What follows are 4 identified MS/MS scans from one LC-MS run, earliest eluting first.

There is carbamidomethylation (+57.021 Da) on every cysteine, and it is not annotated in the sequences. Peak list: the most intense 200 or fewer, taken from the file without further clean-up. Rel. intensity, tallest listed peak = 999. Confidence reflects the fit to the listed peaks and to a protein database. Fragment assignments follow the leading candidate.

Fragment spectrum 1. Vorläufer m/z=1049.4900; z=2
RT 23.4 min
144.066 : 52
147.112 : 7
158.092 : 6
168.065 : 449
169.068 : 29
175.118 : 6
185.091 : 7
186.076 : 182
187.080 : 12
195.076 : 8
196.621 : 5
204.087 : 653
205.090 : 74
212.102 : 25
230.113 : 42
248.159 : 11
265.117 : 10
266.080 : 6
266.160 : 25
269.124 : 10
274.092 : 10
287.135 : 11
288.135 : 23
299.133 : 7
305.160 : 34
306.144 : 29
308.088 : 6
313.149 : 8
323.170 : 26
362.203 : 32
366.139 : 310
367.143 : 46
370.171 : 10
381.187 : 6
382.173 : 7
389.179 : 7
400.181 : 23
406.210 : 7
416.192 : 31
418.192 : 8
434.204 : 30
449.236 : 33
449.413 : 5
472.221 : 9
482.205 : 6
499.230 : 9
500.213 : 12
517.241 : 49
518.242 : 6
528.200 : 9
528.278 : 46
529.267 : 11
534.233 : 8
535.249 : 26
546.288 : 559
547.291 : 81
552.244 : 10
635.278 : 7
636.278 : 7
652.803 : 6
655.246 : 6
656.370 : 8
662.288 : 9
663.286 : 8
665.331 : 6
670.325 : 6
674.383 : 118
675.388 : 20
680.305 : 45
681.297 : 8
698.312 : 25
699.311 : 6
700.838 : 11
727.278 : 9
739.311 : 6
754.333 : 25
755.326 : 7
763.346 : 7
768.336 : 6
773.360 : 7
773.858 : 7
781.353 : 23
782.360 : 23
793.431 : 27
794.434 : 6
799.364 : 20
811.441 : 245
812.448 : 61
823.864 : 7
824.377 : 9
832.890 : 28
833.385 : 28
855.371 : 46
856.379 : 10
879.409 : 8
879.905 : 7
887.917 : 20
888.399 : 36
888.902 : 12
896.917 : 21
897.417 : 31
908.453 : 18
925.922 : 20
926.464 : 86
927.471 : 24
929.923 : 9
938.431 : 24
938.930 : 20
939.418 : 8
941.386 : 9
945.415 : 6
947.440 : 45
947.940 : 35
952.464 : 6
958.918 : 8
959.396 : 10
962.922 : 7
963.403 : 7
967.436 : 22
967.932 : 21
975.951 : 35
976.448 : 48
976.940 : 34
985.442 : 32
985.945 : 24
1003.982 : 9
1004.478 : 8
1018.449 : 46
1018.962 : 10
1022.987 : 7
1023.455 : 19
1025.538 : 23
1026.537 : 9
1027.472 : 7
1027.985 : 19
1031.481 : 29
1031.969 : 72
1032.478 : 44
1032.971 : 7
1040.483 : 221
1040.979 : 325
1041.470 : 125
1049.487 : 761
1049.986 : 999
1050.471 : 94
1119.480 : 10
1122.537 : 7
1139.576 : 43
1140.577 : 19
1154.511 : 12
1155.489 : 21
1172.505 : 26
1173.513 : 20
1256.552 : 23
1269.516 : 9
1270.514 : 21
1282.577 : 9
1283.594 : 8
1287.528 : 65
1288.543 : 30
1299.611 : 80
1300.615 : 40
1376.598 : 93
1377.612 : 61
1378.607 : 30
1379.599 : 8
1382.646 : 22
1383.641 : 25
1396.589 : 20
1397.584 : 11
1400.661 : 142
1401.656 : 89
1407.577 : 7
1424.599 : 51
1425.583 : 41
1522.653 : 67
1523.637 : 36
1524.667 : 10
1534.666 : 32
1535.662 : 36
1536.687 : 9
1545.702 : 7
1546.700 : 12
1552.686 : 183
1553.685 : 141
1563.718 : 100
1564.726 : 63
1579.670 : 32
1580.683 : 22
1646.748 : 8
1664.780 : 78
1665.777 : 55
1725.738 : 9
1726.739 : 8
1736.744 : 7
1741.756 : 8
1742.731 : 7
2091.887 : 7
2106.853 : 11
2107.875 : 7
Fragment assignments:
p(2+) isotope	1049.986
p(2+)	1049.487
y(5)	546.288
p-17(2+)	1040.979
y(7)	811.441
p-18(2+)	1040.483
b(13)	1552.686
y(12)	1400.661
b(13) isotope	1553.685
y(6)	674.383
y(13)	1563.718
y(12) isotope	1401.656
y(8)	926.464
y(5) isotope	547.291
y(11)	1299.611
y(14)	1664.780
b(11)	1287.528
y(13) isotope	1564.726
y(7) isotope	812.448
y(14) isotope	1665.777
b(12)	1424.599
b(5)-18	517.241
y(17)(2+) isotope	976.448
y(5)-18	528.278
b(6)-18	680.305
y(16)(2+)	947.440
y(10)	1139.576
TQ internal	230.113
y(11) isotope	1300.615
b(13)-17	1535.662
y(15)-17(2+)	888.399
y(16)(2+) isotope	947.940
y(17)(2+)	975.951
y(4)	449.236
b(13)-18	1534.666
y(3)	362.203
b(4)-18	416.192
y(15)(2+) isotope	897.417
b(4)	434.204
b(3)	306.144
y(14)(2+)	832.890
y(14)(2+) isotope	833.385
y(7)-18	793.431
b(10)	1172.505
b(5)	535.249
TQ-18 internal	212.102
b(6)	698.312
y(12)-17	1383.641
HK internal	266.160
y(8) isotope	927.471
y(16)-18(2+)	938.431
y(13)(2+)	782.360
PSNT internal	400.181
y(9)	1025.538
b(3)-18	288.135
b(7)-18	781.353
y(12)-18	1382.646
b(17)-18(2+)	967.436
b(17)-18(2+) isotope	967.932
b(11)-17	1270.514
y(15)(2+)	896.917
b(10)-17	1155.489
y(6) isotope	675.388
y(15)-18(2+)	887.917
b(10) isotope	1173.513
b(16)(2+)	925.922
a(12)	1396.589
y(16)-18(2+) isotope	938.930
b(7)	799.364
y(10) isotope	1140.577
y(8)-18	908.453
y(15)-17(2+) isotope	888.902
y(13)-17	1546.700
GTQ internal	287.135
y(12)(2+)	700.838
y(2)	248.159
y(5)-17	529.267
a(12) isotope	1397.584
TY internal	265.117
b(8)	959.396
GTQ-18 internal	269.124
y(11)-17	1282.577
y(14)-17(2+)	824.377
b(11)-18	1269.516
y(9) isotope	1026.537
b(8)-18	941.386
y(14)-18	1646.748
b(6)-17	681.297
y(6)-18	656.370
y(13)-18	1545.702
y(13)-18(2+)	773.360
b(12)-17	1407.577
a(4)	406.210
PSN internal	299.133
y(13)-18(2+) isotope	773.858
PS internal	185.091
y(1)	147.112
b(5)-18 isotope	518.242
y(7)-18 isotope	794.434
b(6) isotope	699.311
DHK internal	381.187
b(13)-17(2+)	768.336
Best hit: FGTQTYTCNVDHKPSNTK
Confidence in the match: 99%
Calculated mass: 2096.9586 Da; Mass error: +3.3 ppm; Neutral mass: 2096.965 Da

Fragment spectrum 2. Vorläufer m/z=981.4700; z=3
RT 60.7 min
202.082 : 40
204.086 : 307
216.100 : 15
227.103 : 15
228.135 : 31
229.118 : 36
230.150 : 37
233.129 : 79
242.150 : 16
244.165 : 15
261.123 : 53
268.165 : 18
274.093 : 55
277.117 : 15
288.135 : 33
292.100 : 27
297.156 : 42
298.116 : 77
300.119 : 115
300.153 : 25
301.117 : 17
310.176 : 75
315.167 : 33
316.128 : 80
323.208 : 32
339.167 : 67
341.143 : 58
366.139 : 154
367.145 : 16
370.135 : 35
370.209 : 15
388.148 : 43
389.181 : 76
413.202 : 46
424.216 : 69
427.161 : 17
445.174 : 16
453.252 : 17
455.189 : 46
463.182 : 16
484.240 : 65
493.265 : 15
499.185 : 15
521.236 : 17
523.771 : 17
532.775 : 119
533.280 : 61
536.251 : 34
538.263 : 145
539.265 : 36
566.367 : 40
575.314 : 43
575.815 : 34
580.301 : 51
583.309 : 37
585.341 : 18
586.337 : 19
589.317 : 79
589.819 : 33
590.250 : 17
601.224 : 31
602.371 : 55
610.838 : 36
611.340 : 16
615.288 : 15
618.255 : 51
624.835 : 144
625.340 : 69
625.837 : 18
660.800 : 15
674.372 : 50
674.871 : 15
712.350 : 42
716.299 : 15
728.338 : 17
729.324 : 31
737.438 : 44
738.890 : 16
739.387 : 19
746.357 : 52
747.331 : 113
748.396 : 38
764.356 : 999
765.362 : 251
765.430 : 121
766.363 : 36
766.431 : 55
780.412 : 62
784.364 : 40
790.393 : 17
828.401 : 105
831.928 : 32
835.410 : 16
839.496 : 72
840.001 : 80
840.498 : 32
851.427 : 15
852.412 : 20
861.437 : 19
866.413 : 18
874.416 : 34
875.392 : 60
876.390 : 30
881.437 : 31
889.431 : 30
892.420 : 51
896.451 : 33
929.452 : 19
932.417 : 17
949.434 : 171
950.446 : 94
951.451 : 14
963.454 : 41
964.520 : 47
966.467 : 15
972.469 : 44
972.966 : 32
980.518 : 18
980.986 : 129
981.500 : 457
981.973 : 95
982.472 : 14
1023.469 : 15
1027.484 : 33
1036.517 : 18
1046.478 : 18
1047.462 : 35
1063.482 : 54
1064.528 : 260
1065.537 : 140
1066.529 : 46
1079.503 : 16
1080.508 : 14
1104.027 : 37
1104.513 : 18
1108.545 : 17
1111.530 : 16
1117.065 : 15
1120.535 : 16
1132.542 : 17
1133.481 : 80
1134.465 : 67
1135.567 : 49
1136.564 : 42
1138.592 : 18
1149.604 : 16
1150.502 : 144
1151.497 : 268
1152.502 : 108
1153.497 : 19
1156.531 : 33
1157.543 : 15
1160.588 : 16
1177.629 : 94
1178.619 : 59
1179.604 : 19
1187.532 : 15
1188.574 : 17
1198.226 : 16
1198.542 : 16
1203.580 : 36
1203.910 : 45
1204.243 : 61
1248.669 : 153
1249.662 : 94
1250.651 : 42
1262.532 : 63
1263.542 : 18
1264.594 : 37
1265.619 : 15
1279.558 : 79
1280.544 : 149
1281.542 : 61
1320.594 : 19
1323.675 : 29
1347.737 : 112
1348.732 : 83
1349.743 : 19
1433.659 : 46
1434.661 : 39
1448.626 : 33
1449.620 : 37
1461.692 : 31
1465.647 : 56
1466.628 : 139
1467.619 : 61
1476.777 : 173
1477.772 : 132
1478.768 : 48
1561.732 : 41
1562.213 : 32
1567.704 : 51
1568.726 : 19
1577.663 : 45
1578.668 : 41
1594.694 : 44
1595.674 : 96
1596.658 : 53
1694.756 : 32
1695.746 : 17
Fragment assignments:
y(6)	764.356
y(6) isotope	765.362
y(8)	949.434
y(22)(2+)	1280.544
y(4)	538.263
y(10)	1150.502
PSD internal	300.119
y(6)-17	747.331
y(8) isotope	950.446
y(10)-17	1133.481
y(11)	1279.558
y(2)	310.176
y(3)	424.216
y(11)-17	1262.532
y(7)-17	875.392
PEN internal	341.143
y(12)	1465.647
y(9)	1063.482
y(4)-17(2+)	261.123
y(6)-18	746.357
y(7)	892.420
PENNY internal	618.255
PENN internal	455.189
PSDI internal	413.202
y(13)-17	1577.663
y(13)	1594.694
ESNG internal	388.148
y(13)-17 isotope	1578.668
y(12)-17 isotope	1449.620
y(4) isotope	539.265
y(6) 2nd isotope	766.363
y(7)-18	874.416
y(12)-17	1448.626
y(7)-17 isotope	876.390
b(13)(2+)	739.387
y(11)-17 isotope	1263.542
y(8)-17	932.417
EWE-18 internal	427.161
y(4)-17	521.236
YPSD internal	463.182
EWE internal	445.174
y(8) 2nd isotope	951.451
Best hit: (+42.01)-LVKGFYPSDISVEWESNGQPENNYK
Confidence in the match: 95%
Calculated mass: 2941.3770 Da; Mass error: +3.8 ppm; Neutral mass: 2941.388 Da

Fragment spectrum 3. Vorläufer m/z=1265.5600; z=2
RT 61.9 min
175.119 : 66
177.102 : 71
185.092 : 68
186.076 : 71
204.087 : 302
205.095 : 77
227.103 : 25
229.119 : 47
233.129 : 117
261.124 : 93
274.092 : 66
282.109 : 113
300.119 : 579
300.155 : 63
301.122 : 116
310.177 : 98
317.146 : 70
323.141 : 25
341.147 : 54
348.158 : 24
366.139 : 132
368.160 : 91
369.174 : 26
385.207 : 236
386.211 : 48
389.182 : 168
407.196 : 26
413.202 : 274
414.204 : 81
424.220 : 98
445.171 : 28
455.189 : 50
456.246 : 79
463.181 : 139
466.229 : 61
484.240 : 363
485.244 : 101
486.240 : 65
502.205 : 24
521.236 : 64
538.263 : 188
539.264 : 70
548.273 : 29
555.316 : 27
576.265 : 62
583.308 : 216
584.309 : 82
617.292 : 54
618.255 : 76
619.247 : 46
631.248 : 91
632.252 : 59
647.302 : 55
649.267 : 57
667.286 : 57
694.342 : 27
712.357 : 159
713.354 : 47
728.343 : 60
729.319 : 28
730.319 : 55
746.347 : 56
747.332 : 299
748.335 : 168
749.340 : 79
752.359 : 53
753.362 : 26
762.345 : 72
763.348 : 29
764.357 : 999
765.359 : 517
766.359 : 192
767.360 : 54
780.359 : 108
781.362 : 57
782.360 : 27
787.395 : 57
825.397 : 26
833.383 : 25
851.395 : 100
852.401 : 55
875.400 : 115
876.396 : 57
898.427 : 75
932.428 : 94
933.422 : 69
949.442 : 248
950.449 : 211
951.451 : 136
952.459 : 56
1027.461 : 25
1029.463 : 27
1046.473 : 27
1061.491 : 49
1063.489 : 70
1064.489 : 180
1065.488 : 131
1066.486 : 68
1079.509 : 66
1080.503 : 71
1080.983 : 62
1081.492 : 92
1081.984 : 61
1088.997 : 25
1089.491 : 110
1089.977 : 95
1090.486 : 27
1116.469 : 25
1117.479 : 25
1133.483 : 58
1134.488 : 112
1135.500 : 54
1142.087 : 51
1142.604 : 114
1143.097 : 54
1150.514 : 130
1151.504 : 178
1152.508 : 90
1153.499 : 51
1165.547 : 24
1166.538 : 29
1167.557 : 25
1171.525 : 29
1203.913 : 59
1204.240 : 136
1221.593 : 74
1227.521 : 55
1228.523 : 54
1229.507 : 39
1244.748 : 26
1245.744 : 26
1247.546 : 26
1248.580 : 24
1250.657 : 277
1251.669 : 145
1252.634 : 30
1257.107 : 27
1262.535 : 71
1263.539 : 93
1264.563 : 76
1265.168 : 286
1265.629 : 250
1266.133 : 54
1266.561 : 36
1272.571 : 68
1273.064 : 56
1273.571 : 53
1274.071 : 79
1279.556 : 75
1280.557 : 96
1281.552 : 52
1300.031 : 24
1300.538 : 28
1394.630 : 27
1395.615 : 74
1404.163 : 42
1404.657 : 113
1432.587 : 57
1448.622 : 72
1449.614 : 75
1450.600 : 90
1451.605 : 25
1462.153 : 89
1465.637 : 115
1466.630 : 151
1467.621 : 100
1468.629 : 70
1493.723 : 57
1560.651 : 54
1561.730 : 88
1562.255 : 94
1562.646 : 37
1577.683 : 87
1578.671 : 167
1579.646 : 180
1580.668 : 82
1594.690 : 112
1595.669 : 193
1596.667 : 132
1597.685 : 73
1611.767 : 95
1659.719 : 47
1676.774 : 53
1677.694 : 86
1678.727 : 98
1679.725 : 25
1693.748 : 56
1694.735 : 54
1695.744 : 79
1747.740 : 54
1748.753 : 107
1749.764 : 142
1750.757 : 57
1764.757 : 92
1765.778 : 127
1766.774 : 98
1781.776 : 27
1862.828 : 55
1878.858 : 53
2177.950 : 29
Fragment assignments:
y(6)	764.357
PSD internal	300.119
y(6) isotope	765.359
PSDIA internal	484.240
y(6)-17	747.332
PSDI internal	413.202
y(8)	949.442
PSDIAV internal	583.308
y(8) isotope	950.449
y(6) 2nd isotope	766.359
y(4)	538.263
y(6)-17 isotope	748.335
y(12) isotope	1466.630
b(15)-18 isotope	1749.764
YPSD internal	463.181
y(8) 2nd isotope	951.451
y(10)	1150.514
PSD internal isotope	301.122
y(12)	1465.637
PSD-18 internal	282.109
y(13)	1594.690
b(15)-18	1748.753
PSDIA internal isotope	485.244
y(12) 2nd isotope	1467.621
y(2)	310.177
y(3)	424.220
y(11) isotope	1280.557
y(11)-17 isotope	1263.539
PSDIAV internal isotope	584.309
PSDI internal isotope	414.204
y(6)-17 2nd isotope	749.340
PENNY internal	618.255
y(11)	1279.556
y(12)-17 isotope	1449.614
y(12)-17	1448.622
y(11)-17	1262.535
y(4) isotope	539.264
y(9)	1063.489
y(12) 3rd isotope	1468.629
y(4)-17	521.236
DIA internal	300.155
y(10)-17	1133.483
b(15)-18 2nd isotope	1750.757
y(6)-18	746.347
y(14)	1693.748
y(8) 3rd isotope	952.459
y(6) 3rd isotope	767.360
PEN internal	341.147
y(11) 2nd isotope	1281.552
PENN internal	455.189
EWE internal	445.171
y(3)-17	407.196
y(19)(2+)	1088.997
YPS internal	348.158
Best hit: (+43.01)-FYPSDIAVEWESNGQPENNYK
Confidence in the match: 99%
Calculated mass: 2529.1084 Da; Mass error: -1.2 ppm; Neutral mass: 2529.105 Da

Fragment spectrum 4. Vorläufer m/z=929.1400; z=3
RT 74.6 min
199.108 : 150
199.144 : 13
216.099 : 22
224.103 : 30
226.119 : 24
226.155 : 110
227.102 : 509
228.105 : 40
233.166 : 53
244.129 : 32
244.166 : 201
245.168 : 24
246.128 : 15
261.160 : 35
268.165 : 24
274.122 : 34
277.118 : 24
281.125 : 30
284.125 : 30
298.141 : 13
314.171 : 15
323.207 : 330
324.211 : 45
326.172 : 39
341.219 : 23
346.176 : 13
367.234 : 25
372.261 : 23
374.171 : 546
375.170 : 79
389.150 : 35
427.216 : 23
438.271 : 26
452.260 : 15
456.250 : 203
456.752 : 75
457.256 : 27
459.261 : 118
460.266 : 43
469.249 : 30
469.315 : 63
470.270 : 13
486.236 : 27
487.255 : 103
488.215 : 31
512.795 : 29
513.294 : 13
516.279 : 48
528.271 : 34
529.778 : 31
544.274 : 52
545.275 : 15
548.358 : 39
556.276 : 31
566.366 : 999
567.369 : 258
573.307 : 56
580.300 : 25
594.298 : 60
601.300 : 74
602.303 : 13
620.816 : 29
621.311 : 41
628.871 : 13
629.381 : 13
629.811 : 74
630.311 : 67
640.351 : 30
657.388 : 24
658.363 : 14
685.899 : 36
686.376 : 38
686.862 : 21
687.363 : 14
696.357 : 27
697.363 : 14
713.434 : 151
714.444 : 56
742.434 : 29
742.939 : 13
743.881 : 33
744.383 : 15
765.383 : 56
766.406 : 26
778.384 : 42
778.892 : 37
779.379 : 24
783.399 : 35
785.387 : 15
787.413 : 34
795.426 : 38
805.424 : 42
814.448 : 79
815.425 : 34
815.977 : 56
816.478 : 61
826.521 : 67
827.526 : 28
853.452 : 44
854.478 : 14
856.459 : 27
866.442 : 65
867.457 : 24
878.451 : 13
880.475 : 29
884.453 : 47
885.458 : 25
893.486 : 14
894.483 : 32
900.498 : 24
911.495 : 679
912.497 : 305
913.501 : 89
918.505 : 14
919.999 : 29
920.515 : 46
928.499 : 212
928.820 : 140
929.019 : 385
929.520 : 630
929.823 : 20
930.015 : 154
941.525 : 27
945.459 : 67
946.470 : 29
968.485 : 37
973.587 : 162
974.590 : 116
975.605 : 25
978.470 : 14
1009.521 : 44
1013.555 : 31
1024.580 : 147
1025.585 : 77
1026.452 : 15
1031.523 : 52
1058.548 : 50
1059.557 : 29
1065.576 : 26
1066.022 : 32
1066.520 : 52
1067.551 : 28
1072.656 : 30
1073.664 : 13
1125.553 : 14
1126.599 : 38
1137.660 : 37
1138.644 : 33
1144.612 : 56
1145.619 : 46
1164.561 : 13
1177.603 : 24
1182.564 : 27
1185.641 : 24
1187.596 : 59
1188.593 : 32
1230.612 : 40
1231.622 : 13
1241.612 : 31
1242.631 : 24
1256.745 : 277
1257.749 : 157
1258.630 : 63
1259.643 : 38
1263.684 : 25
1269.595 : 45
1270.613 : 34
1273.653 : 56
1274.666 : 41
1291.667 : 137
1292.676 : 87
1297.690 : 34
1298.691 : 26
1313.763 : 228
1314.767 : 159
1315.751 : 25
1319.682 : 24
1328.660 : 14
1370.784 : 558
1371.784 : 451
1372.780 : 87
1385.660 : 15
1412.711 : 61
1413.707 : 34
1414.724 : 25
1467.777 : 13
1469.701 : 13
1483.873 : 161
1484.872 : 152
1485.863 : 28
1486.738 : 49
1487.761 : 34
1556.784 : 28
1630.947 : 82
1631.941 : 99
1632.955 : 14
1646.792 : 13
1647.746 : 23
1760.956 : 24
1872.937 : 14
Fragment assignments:
y(5)	566.366
y(13)	1370.784
y(13) isotope	1371.784
PPK internal	323.207
y(11)	1256.745
y(5) isotope	567.369
y(12)	1313.763
y(2)	244.166
y(8)	973.587
y(14)	1483.873
y(12) isotope	1314.767
y(11) isotope	1257.749
y(14) isotope	1484.872
y(6)	713.434
y(8) isotope	974.590
y(2)-18	226.155
y(13) 2nd isotope	1372.780
y(7)	826.521
y(4)	469.315
y(6) isotope	714.444
PPK internal isotope	324.211
y(13)(2+)	685.899
y(9)	1072.656
b(2)	281.125
y(14)(2+)	742.434
y(14) 2nd isotope	1485.863
y(7) isotope	827.526
y(2) isotope	245.168
y(12)(2+)	657.388
LLGG internal	341.219
y(3)	372.261
y(9) isotope	1073.664
y(14)(2+) isotope	742.939
APE internal	298.141
y(11)(2+)	628.871
Best hit: (+42.01)-HTCPPCPAPELLGGPSVFLFPPKPK
Confidence in the match: 90%
Calculated mass: 2784.4132 Da; Mass error: -5.4 ppm; Neutral mass: 2784.398 Da

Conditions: The sample is from Homo sapiens. Serum IgG affinity-purified on desmoglein (Dsg1/Dsg3); bound and unbound fractions, heavy chains analysed, digested and run by LC-MS/MS on a Q Exactive Plus. Experimental condition: material: serum antibodies; clinical group: pemphigus; extract: desmoglein affinity-purified (bound) fraction; method: LC-MS/MS, Q Exactive Plus. The spectra were recorded with HCD fragmentation.